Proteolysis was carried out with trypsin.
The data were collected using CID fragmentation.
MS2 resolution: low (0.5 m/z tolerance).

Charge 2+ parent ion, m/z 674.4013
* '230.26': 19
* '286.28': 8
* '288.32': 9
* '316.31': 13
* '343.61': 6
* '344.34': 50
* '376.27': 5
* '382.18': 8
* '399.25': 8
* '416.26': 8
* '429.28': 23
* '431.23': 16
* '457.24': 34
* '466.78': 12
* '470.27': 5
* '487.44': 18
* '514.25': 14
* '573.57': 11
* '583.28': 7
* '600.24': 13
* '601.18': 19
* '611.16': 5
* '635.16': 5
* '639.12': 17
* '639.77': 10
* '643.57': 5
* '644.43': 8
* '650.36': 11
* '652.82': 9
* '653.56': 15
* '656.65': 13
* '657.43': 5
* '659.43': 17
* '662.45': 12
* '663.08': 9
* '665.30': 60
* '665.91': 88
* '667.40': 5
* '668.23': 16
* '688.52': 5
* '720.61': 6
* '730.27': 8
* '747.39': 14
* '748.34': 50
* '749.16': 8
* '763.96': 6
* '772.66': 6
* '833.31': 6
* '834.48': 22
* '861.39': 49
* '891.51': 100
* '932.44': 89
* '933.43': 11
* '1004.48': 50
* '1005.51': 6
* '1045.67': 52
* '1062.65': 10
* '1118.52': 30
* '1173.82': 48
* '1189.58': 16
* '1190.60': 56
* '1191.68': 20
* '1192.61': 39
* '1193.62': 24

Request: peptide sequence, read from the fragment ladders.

The precursor is at m/z 674.4013, its charge is 2+, and its neutral mass is 1346.788 Da.

The y series goes from the C-terminus, and its starting value is water plus a proton (19.018):
y? 416.26: +397.24 = an unread stretch
y? 487.44: +71.18 = A
y? 600.24: +112.80 = L/I
y? 747.39: +147.15 = F
y? 834.48: +87.09 = S
y? 891.51: +57.03 = G
y? 1004.48: +112.97 = L/I
What remains between the final y ion and the whole peptide (MH+)? 343.32 = N with the terminal +229.16

b series | from N-terminus | start H+ (1.007):
b1 344.34: +343.33 = N with the terminal +229.16
b2 457.24: +112.90 = L/I
b3 514.25: +57.01 = G
b4 601.18: +86.93 = S
b5 748.34: +147.16 = F
b6 861.39: +113.05 = L/I
b7 932.44: +71.05 = A
b8 1045.67: +113.23 = L/I
b9 1173.82: +128.15 = Q
From the last b ion to the whole peptide (MH+, less water): 155.96 = R

Peptide matched to the spectrum: [+229.1629]-NLGSFLALQR, computed mass 1346.787 Da. The masses do not tell L from I, so that choice is not read from the ladders.

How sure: firm
Labelled peaks:
y3 +LQR	416.26
y4 +A	487.44
y5 +L	600.24
y6 +F	747.39
y7 +S	834.48
y8 +G	891.51
y9 +L	1004.48
b1 +[+229.1629]-N	344.34
b2 +L	457.24
b3 +G	514.25
b4 +S	601.18
b5 +F	748.34
b6 +L	861.39
b7 +A	932.44
b8 +L	1045.67
b9 +Q	1173.82
y3-NH3	399.25
y4-NH3	470.27
a1	316.31
a2	429.28
precursor-H2O 2+	665.30
b5 iso1	749.16
b7 iso1	933.43
y9 iso1	1005.51